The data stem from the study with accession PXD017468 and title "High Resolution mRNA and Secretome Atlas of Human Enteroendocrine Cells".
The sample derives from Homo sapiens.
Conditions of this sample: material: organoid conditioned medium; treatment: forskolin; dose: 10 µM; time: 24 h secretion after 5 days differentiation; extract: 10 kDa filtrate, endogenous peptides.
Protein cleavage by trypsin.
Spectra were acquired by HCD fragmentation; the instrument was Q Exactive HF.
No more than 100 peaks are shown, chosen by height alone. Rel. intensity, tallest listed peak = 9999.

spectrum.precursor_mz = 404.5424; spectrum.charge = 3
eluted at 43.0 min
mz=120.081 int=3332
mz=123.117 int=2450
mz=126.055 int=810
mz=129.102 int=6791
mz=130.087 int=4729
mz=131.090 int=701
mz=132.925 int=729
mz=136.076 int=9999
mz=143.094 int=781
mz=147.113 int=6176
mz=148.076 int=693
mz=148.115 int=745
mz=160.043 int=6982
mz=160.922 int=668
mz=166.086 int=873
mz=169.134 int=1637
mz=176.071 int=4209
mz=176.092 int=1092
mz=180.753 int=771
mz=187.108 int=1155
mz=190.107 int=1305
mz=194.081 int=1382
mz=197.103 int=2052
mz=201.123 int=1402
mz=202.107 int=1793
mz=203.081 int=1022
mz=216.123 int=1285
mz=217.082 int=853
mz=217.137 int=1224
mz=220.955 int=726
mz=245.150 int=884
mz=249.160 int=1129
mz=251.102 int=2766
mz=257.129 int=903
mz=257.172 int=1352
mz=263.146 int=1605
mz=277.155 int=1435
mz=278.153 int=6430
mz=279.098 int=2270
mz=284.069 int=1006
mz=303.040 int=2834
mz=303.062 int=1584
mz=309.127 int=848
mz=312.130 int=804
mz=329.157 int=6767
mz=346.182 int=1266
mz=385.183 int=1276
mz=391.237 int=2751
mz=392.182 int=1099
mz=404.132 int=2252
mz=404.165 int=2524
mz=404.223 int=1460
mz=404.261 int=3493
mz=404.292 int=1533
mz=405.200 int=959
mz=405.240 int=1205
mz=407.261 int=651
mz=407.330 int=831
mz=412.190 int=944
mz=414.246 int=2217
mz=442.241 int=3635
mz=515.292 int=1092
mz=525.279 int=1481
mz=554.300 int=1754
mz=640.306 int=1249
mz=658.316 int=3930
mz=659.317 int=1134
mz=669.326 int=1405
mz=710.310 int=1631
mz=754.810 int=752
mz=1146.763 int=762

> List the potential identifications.
GRDLTDYLMK (prob. 0.99)

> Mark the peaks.
m/z 136.08: imm. Y
m/z 129.10: y1-H2O
m/z 329.16: b3
m/z 278.15: y2
m/z 147.11: y1
m/z 130.09: y1-NH3
m/z 658.32: b6
m/z 442.24: b4
m/z 251.10: int DY-CO
m/z 391.24: y3
m/z 279.10: int DY
m/z 414.25: a4
m/z 197.10: b2-NH3
m/z 554.30: y4
m/z 263.15: b5-H2O++
m/z 525.28: b5-H2O
m/z 277.16: int YL
m/z 669.33: y5
m/z 640.31: b6-H2O
m/z 659.32: b6 iso1
m/z 249.16: int YL-CO
m/z 392.18: int DYL
m/z 217.08: int TD
m/z 312.13: b3-NH3
m/z 148.12: y1 iso1
m/z 131.09: y1-NH3 iso1

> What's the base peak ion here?
m/z 136.076 is due to imm. Y, that is, the immonium ion of tyrosine.

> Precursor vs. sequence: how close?
The deviation from the calculated m/z of 404.5411 is +3.1 ppm.

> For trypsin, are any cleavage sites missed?
The sequence shows 1: after R2.